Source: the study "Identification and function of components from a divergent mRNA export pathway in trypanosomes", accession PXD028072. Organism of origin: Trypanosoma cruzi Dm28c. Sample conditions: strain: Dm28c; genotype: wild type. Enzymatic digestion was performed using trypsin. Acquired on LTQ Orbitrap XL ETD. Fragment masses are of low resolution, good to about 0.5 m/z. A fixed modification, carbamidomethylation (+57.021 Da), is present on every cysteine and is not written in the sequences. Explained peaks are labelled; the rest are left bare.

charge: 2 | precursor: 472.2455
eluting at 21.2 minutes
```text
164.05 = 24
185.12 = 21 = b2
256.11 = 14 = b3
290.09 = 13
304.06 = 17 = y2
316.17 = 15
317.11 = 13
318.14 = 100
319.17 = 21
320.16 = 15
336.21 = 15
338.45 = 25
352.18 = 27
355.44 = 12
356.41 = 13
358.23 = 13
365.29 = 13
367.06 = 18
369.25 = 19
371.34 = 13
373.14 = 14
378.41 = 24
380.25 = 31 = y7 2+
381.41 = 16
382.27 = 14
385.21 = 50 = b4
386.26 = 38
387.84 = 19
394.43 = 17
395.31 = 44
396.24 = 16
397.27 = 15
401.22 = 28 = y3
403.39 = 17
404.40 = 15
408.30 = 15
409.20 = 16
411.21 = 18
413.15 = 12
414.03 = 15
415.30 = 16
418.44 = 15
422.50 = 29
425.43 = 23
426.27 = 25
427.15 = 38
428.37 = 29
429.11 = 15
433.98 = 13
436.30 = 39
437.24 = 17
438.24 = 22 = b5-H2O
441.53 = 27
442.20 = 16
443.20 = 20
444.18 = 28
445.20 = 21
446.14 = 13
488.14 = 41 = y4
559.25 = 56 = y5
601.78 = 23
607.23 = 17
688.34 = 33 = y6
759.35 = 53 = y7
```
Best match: ALAEASPER
Confidence: almost certain, 99%
Other candidates: none
Mods: none
Elemental formula: C39H66N12O15
Calculated monoisotopic mass: 942.4771 Da
Bond coverage: 6 of 8
Species: Trypanosoma cruzi
Measured neutral mass: 942.476 Da
Order taken from the database: A1-L2, E8-R9